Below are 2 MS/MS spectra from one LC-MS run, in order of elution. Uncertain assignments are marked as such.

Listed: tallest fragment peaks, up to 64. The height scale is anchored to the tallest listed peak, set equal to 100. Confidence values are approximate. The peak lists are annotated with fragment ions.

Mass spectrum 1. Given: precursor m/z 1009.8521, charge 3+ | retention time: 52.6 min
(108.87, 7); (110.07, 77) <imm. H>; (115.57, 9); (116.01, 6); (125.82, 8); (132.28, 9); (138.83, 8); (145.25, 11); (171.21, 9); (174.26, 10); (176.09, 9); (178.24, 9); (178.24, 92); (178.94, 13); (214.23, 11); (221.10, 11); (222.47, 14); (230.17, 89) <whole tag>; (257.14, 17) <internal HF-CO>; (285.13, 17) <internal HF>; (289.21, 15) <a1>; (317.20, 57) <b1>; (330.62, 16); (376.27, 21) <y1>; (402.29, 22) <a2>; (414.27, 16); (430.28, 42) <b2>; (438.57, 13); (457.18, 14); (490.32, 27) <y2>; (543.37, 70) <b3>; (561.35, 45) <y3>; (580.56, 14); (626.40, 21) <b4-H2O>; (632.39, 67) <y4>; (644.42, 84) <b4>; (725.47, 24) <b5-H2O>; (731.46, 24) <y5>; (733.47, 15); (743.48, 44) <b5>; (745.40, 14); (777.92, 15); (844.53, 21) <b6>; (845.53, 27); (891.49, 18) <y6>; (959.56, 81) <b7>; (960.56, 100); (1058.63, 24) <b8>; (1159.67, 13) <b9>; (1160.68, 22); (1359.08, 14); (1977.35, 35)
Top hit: [TMT6plex]-SILTVTN[Deamidated]VTQ[Deamidated]EHFGNYTC[Carbamidomethyl]VAANK[TMT6plex]
Certainty: 55%
Also possible: [TMT6plex]-SILTVTN[Deamidated]VTQEHFGN[Deamidated]YTC[Carbamidomethyl]VAANK[TMT6plex] (prob. 35%); [TMT6plex]-SILTVTN[Deamidated]VTQEHFGNYTC[Carbamidomethyl]VAANK[TMT6plex] as its M+1 isotope (prob. 5%)

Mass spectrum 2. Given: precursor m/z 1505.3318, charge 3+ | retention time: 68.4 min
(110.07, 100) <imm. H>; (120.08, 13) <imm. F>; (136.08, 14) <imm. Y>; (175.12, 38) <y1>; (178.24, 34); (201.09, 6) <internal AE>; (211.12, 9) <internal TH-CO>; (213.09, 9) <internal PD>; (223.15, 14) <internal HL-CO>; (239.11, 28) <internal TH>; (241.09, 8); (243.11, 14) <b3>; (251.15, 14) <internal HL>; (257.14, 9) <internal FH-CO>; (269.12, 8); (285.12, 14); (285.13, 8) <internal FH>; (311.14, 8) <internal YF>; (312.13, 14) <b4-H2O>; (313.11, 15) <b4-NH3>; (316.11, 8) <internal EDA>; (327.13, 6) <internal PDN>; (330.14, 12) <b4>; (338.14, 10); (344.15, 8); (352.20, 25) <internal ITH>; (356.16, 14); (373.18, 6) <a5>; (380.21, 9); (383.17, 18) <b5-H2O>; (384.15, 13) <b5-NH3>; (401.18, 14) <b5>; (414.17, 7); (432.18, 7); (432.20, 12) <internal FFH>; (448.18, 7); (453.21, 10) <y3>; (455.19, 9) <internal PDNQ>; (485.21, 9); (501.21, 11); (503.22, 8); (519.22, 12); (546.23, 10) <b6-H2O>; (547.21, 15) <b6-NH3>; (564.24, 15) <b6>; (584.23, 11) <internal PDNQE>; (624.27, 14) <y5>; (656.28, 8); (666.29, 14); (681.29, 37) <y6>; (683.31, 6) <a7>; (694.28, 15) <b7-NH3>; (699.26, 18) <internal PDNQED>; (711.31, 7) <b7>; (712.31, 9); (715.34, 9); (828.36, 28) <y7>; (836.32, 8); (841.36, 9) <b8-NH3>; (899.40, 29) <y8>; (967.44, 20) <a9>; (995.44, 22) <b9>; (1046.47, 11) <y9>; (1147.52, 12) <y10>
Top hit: AGNSAYFFHPDNQEDAEAITHLFTDVQNSFTFAFGGNYDR
Certainty: 90%

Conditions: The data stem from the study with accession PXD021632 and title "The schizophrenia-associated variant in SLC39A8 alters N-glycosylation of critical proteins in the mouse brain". Experimental condition: organism: Mus musculus; material: cerebral cortex; time: adult; extract: N-glycopeptides (HILIC and multi-lectin enrichment, PNGase F deglycosylated); fraction: 11. Cleaved with trypsin. Instrument: Orbitrap Fusion Lumos, HCD.